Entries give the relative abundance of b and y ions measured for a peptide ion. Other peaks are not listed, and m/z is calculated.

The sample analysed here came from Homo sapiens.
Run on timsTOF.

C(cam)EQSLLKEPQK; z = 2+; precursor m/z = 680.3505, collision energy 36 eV
290.081 21 = b2
372.224 84 = y3
418.139 68 = b3
501.267 60 = y4
618.255 69 = b5
629.362 100 = y5
731.339 54 = b6
742.446 68 = y6
855.530 82 = y7
942.562 42 = y8
988.477 46 = b8
1213.588 11 = b10

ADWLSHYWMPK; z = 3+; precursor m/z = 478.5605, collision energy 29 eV
375.206 38 = y3
431.207 24 = y6(2+)
474.723 74 = y7(2+)
561.285 50 = y4
624.305 100 = y9(2+)
681.819 71 = y10(2+)
724.349 48 = y5
861.408 11 = y6
948.440 50 = y7
1061.524 45 = y8

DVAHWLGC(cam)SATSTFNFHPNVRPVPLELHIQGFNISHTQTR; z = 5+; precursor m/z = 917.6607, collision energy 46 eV
423.199 51 = b4
505.273 84 = y4
513.727 70 = b9(2+)
599.769 100 = b11(2+)
609.278 58 = b5
642.332 62 = y5
644.823 66 = y11(2+)
722.362 58 = b6
729.364 61 = y6
769.895 63 = y13(2+)
779.383 77 = b7
826.437 56 = y14(2+)
842.448 34 = y7
939.414 51 = b8
956.491 57 = y8
996.026 75 = y17(2+)
1094.087 27 = y19(2+)
1097.483 17 = b10
1103.559 31 = y9
1160.581 39 = y10
1288.639 7 = y11

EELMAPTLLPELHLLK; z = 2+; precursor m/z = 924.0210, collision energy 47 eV
372.177 100 = b3
503.217 85 = b4
510.340 40 = y4
623.424 63 = y5
849.519 78 = y7
962.603 63 = y8
998.523 37 = b9
1273.788 55 = y11
1344.825 38 = y12

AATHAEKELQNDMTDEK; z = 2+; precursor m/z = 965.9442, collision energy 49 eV
244.129 63 = b3
276.155 36 = y2
391.182 100 = y3
452.225 44 = b5
492.230 28 = y4
581.268 35 = b6
709.363 32 = b7
738.297 24 = y6
838.405 21 = b8
951.489 21 = b9
980.399 5 = y8
1079.548 24 = b10
1350.621 10 = y11
1479.663 33 = y12

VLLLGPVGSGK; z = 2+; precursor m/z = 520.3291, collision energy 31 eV
213.160 68 = b2
326.244 16 = b3
439.328 26 = b4
544.309 27 = y6
601.330 52 = y7
714.414 45 = y8
827.499 100 = y9

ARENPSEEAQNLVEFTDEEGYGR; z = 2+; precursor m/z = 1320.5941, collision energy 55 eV
357.188 79 = b3
452.225 93 = y4
710.310 44 = y6
784.358 100 = b7
1112.497 56 = b10

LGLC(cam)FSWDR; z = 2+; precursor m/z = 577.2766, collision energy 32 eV
476.225 28 = y3
563.257 47 = y4
591.296 21 = b5
710.326 100 = y5
870.356 11 = y6
1040.462 25 = y8

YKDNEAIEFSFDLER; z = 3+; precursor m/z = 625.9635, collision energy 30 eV
457.224 100 = y7(2+)
532.273 38 = y4
679.341 32 = y5
721.315 31 = b6
766.373 50 = y6
834.399 12 = b7
963.442 29 = b8
1042.484 17 = y8

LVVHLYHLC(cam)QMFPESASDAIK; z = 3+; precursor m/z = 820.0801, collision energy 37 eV
213.160 25 = b2
449.287 45 = b4
459.232 49 = y9(2+)
532.767 42 = y10(2+)
604.330 27 = y6
632.337 100 = b10(2+)
691.362 46 = y7
697.857 32 = b11(2+)
725.434 26 = b6
771.391 44 = b12(2+)
820.405 48 = y8
862.493 36 = b7
917.457 41 = y9
975.577 16 = b8
1005.477 12 = y17(2+)
1006.990 4 = b17(2+)
1064.503 19 = b18(2+)
1064.526 10 = y10
1074.006 11 = y18(2+)
1123.540 34 = y19(2+)
1135.608 23 = b9
1195.566 26 = y11
1394.707 11 = b11

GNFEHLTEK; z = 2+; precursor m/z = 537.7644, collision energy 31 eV
276.155 51 = y2
319.140 52 = b3
377.203 57 = y3
585.242 100 = b5
627.346 44 = y5
698.326 46 = b6
756.389 30 = y6
799.373 24 = b7
903.457 42 = y7

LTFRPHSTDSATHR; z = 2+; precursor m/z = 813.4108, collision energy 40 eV
312.178 19 = y2
518.309 68 = b4
571.295 100 = y5
787.369 32 = y7
874.401 23 = y8
1011.460 59 = y9
1055.527 38 = b9

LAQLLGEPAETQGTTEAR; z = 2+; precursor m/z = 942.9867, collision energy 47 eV
426.271 100 = b4
476.246 74 = y4
539.355 86 = b5
634.315 16 = y6
822.472 89 = b8
863.422 59 = y8
893.509 47 = b9
1160.554 30 = y11